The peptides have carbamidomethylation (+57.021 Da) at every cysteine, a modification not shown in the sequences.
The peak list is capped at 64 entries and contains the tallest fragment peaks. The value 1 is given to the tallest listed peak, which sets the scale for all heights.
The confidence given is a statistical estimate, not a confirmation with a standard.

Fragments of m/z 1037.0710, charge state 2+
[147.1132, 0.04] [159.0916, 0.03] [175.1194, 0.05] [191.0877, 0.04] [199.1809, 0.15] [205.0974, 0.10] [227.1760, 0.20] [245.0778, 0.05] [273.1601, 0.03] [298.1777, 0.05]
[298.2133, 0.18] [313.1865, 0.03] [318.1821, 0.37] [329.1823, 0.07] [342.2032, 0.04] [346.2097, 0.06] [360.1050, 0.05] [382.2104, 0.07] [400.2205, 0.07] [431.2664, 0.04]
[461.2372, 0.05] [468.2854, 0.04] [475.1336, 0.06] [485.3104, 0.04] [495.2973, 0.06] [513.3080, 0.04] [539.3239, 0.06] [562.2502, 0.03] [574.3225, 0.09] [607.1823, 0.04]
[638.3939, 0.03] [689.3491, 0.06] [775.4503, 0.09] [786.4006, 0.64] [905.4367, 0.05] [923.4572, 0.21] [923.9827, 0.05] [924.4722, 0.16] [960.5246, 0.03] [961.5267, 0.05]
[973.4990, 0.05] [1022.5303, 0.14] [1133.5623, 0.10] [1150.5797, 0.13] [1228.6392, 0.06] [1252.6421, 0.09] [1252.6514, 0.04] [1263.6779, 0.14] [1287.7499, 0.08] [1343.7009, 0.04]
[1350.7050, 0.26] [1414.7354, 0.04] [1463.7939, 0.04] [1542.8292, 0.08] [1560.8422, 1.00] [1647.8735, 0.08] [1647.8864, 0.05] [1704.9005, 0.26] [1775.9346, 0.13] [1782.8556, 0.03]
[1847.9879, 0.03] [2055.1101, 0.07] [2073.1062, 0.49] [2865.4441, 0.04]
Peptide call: LLAAGSPLSLQVHPDLDQAK
Chance of being right: 99%
Could also be: n/a
Calculated mass: 2072.1266 Da
Precursor mass error: +0.4 ppm
Matched intensity: 64%
Bond coverage: 17 of 19
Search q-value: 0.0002
Organism: Streptomyces rimosus
Measured neutral mass: 2072.127 Da
What each peak is: [(147.1132, "y1"), (199.1809, "a2"), (227.1760, "b2"), (298.1777, "int. SPL"), (298.2133, "b3"), (313.1865, "int. LAAG"), (329.1823, "y3-NH3"), (346.2097, "y3"), (461.2372, "y4"), (485.3104, "a6"), (495.2973, "b6-H2O"), (513.3080, "b6"), (539.3239, "int. PLSLQ"), (574.3225, "y5"), (638.3939, "int. PLSLQV"), (689.3491, "y6"), (786.4006, "y7"), (923.4572, "y8"), (923.9827, "y18++"), (1022.5303, "y9"), (1133.5623, "y10-NH3"), (1150.5797, "y10"), (1263.6779, "y11"), (1287.7499, "b13"), (1350.7050, "y12"), (1463.7939, "y13"), (1542.8292, "y14-H2O"), (1560.8422, "y14"), (1647.8735, "y15"), (1704.9005, "y16"), (1775.9346, "y17")]

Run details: organism=Streptomyces rimosus subsp. rimosus. Conditions of this sample: material: cells. Digestion enzyme: trypsin. Measured on Q Exactive HF. The peak lists were processed by MaxQuant, which moves fragments of known charge to their 1+ m/z.